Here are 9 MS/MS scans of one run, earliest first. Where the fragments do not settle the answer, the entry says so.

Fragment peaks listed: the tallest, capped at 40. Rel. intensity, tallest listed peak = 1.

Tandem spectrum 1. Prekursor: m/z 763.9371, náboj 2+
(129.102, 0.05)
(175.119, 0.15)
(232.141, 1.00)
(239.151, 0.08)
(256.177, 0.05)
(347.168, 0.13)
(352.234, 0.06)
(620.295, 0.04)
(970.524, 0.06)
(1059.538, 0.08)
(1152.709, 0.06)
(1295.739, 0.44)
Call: VRIVPGSGTITVN[Deamidated]GR [fair]; or VRLVPGSGTITVN[Deamidated]GR [speculative]
Leucine and isoleucine cannot be told apart here.
Fragment matches for the first candidate: y2+ at 232.141 | b13+ at 1295.739 | y1+ at 175.119 | y3+ at 347.168 | y11+ at 1059.538 | b2-NH3+ at 239.151 | b3-NH3+ at 352.234 | b2+ at 256.177

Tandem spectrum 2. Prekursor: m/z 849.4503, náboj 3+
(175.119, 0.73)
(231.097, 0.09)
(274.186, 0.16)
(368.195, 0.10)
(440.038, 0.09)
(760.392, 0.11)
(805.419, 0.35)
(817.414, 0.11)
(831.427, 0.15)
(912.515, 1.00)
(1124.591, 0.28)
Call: VREIVSIDPDVASFTRPSATTQR with an M+1 precursor [tentative]
Fragment matches: b8+ at 912.515 | y1+ at 175.119 | b10+ at 1124.591 | y15++ at 817.414 | y7+ at 760.392 | b3-NH3+ at 368.195

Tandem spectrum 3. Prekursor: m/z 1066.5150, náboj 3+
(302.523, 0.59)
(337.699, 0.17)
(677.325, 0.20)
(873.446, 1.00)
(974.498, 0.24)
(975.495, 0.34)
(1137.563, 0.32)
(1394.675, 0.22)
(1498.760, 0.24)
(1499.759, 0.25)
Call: GANQNGPIKGYEVAVSTDGEAYTPVASGEWK with an M+2 precursor [tentative]; or GANQN[Deamidated]GPIKGYEVAVSTDGEAYTPVASGEWK with an M+1 precursor [speculative]
The extra dalton could be deamidation or an isotope peak.
Fragment matches for the first candidate: y8+ at 873.446 | y9+ iso1 at 975.495 | y10+ at 1137.563 | b15+ iso1 at 1499.759 | y9+ at 974.498 | b15+ at 1498.760 | y13+ at 1394.675 | y6+ at 677.325

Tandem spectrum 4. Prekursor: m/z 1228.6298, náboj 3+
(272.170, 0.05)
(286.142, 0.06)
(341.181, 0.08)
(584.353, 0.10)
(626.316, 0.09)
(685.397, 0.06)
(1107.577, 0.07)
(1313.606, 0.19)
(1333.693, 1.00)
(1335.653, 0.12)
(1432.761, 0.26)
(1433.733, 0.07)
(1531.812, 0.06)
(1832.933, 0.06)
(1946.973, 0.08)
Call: DVAPKDPQGESTITAQVIDDAVVPEFQFTPSKPR with an M+1 precursor [good]
Fragment matches: y11+ at 1333.693 | y12+ at 1432.761 | y5+ at 584.353 | b6+ at 626.316 | internal PKD at 341.181 | y9+ at 1107.577 | y6+ at 685.397 | y13+ at 1531.812 | b3+ at 286.142 | y16+ at 1832.933 | y2+ at 272.170

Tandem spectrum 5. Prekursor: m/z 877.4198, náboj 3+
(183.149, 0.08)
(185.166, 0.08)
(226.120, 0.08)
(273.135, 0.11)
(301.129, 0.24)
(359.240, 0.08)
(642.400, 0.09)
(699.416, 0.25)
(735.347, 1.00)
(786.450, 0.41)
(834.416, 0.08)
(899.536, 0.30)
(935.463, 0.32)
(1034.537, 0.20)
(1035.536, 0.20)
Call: NWSEVAEYGVGPASM[Oxidation]VTVPASSMSR with an M+2 precursor [tentative]
Fragment matches: y7+ at 735.347 | y9+ at 935.463 | b2+ at 301.129 | y10+ iso1 at 1035.536 | y10+ at 1034.537 | a2+ at 273.135 | y8+ at 834.416 | internal GPA at 226.120

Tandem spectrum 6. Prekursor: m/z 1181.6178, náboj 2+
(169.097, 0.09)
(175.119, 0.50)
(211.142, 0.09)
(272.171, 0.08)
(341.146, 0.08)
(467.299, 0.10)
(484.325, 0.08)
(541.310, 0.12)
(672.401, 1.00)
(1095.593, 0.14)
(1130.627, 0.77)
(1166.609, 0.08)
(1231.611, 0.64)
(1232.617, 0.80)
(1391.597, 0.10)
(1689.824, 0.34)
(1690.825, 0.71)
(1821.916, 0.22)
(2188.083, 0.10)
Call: GDLVRPTFVMDFPVDTSPLVR with an M+1 precursor [good]
Fragment matches: y6+ at 672.401 | b11+ iso1 at 1232.617 | y10+ at 1130.627 | b15+ iso1 at 1690.825 | b11+ at 1231.611 | y1+ at 175.119 | b15+ at 1689.824 | b5+ at 541.310 | y4-NH3+ at 467.299 | internal PL at 211.142 | y4+ at 484.325

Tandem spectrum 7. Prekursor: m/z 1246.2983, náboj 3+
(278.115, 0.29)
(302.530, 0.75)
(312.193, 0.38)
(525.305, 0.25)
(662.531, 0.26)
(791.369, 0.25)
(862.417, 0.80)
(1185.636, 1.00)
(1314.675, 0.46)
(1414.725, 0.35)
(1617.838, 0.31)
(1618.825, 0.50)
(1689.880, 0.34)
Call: NYPITVALHTDHC[Carbamidomethyl]PKDALAGFVEPLIAASEEEVK with an M+2 precursor [tentative]
Fragment matches: y11+ at 1185.636 | y8+ at 862.417 | y12+ at 1314.675 | internal PIT at 312.193 | y15+ at 1617.838 | b2+ at 278.115 | internal PKDAL at 525.305 | y7+ at 791.369

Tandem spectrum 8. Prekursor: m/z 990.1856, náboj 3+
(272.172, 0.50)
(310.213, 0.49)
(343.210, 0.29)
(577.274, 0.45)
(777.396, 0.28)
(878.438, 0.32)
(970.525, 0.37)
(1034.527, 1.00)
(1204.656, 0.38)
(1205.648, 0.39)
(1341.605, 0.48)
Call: SVGVC[Carbamidomethyl]GEAGGDPALAPVLIGLGVTSLSM[Oxidation]APR with an M+1 precursor [good]
Fragment matches: y10+ at 1034.527 | y2+ at 272.172 | internal PVL at 310.213 | b15+ at 1341.605 | y5+ at 577.274 | y12+ at 1204.656 | y10-CH4SO+ at 970.525 | y8+ at 878.438 | y3+ at 343.210 | y7+ at 777.396

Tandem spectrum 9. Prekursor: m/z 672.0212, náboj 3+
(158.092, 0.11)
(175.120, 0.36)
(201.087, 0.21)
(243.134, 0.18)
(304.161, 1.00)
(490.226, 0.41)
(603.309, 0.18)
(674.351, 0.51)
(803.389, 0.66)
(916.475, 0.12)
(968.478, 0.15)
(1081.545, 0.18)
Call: VDTPQQIAELLEALADER with an M+3 precursor [good]
Fragment matches: y2+ at 304.161 | y7+ at 803.389 | y6+ at 674.351 | y4+ at 490.226 | y1+ at 175.120 | internal AE at 201.087 | y5+ at 603.309 | internal EL at 243.134 | y8+ at 916.475 | y1-NH3+ at 158.092

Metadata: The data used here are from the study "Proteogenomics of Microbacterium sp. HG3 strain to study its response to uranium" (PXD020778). The sample was taken from Microbacterium sp. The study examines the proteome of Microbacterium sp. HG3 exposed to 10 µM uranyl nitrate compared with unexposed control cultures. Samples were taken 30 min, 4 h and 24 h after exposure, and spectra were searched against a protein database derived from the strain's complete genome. Peptides were generated by digestion with trypsin. Measured on Q Exactive HF.